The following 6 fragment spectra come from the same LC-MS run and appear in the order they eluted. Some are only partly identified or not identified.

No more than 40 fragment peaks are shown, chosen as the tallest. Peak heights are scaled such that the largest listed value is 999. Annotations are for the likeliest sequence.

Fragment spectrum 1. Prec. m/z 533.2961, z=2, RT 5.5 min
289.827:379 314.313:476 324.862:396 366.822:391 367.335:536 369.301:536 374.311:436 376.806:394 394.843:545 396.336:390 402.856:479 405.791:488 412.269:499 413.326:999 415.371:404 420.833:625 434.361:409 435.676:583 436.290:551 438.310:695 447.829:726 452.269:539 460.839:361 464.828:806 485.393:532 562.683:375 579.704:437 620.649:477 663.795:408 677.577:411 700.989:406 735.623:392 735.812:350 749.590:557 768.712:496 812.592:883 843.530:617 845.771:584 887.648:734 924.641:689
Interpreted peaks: none
Sequence: unassigned
Neutral mass: 1064.578 Da

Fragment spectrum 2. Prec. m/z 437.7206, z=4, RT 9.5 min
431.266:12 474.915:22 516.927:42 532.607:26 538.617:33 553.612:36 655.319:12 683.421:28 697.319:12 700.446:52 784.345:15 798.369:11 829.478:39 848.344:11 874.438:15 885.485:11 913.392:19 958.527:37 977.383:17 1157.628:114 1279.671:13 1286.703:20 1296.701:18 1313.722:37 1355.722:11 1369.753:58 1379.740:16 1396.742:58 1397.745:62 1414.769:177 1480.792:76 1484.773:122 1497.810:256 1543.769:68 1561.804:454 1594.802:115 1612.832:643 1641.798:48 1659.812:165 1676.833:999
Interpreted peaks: 431.266 = y3 +KRQ, 700.446 = y5 +LR, 829.478 = y6 +E, 958.527 = y7 +E, 1157.628 = y9 +AQ, 1313.722 = y10 +R, 1414.769 = y11 +T, 1561.804 = y12 +M[+15.9949], 1676.833 = y13 +D, 683.421 = y5-NH3, 1296.701 = y10-NH3, 1396.742 = y11-H2O, 1397.745 = y11-NH3, 1497.810 = y12-CH4SO, 1543.769 = y12-H2O, 1612.832 = y13-CH4SO, 1659.812 = y13-NH3, 874.438 = prec++
Sequence: ADM[+15.9949]TRAQEELRKRQ
Confidence: 95%
Modifications: oxidation on M3
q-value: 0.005
Neutral mass: 1746.853 Da

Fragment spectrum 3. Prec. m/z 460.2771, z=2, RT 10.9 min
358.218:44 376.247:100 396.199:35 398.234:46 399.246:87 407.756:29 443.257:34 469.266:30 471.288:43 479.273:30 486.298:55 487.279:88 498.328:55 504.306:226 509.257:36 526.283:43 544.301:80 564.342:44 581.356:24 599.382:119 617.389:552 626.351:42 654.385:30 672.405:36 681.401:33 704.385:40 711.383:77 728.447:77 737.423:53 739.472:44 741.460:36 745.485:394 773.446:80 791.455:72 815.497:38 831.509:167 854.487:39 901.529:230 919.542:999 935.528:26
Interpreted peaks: 376.247 = y3 +KTK, 504.306 = y4 +Q, 617.389 = y5 +I, 745.485 = y6 +K, 544.301 = b5, 672.405 = b6 +K, 773.446 = b7 +T, 486.298 = y4-H2O, 487.279 = y4-NH3, 599.382 = y5-H2O, 728.447 = y6-NH3, 815.497 = y7-NH3, 407.756 = y7-H2O++, 398.234 = b4-H2O, 526.283 = b5-H2O, 654.385 = b6-H2O, 919.542 = prec, 471.288 = internal IQKT, 498.328 = internal KIQK
Sequence: SSKIQKTK
Confidence: 99%
Modifications: none
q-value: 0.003
Neutral mass: 918.540 Da

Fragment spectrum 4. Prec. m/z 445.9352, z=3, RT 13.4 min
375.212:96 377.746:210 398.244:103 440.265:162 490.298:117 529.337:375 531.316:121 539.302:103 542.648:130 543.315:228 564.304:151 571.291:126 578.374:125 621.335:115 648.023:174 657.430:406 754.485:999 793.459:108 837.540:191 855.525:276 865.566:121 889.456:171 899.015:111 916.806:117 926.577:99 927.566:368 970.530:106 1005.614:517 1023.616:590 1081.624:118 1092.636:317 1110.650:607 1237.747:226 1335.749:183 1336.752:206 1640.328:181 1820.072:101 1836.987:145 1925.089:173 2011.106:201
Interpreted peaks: 529.337 = y4, 657.430 = y5 +K, 754.485 = y6 +P, 377.746 = y6++, 855.525 = y7 +T, 926.577 = y8 +A, 1023.616 = y9 +P, 1110.650 = y10 +S, 1005.614 = y9-H2O, 1092.636 = y10-H2O, 564.304 = b6-H2O, 440.265 = prec-NH3+++, 398.244 = internal QLR
Sequence: PKSPATPKQLRL
Confidence: 99%
Modifications: none
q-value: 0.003
Neutral mass: 1334.784 Da

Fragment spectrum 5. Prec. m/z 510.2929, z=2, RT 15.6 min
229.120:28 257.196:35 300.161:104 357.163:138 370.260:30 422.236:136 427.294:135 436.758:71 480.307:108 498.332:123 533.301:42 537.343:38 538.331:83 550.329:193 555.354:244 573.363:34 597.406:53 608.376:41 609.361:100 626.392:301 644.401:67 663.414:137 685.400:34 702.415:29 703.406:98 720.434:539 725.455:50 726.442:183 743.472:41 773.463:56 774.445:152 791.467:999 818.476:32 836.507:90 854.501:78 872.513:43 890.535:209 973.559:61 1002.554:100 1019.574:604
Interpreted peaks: 422.236 = y3 +KQF, 550.329 = y4 +K, 663.414 = y5 +L, 720.434 = y6 +G, 791.467 = y7 +A, 890.535 = y8 +V, 229.120 = b2 +[+42.0106]-SV, 726.442 = b7, 854.501 = b8 +Q, 533.301 = y4-NH3, 703.406 = y6-NH3, 774.445 = y7-NH3, 1019.574 = prec, 257.196 = internal KK, 427.294 = internal GLKK, 498.332 = internal LKKQ
Sequence: [+42.0106]-SVAGLKKQF
Confidence: 99%
Modifications: acetylation on the N-terminus
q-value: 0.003
Neutral mass: 1018.571 Da

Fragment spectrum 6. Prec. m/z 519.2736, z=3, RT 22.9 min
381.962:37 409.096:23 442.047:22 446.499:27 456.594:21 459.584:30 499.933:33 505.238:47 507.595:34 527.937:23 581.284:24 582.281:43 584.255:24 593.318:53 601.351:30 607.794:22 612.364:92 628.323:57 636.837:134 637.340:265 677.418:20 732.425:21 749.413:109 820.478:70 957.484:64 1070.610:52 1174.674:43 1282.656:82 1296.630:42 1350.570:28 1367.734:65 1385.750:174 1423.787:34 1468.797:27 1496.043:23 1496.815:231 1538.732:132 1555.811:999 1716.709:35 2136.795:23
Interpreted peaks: none
Sequence: unassigned
Neutral mass: 1554.799 Da

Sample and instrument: Taxon: Rattus norvegicus. Released neuropeptides captured on C18 microbeads placed on striatal slices, eluted and analysed by nanoLC-nanoESI-TIMS-MS/MS on a Bruker timsTOF Pro 2. The peptides were measured without protease digestion. Instrument = timsTOF Pro 2.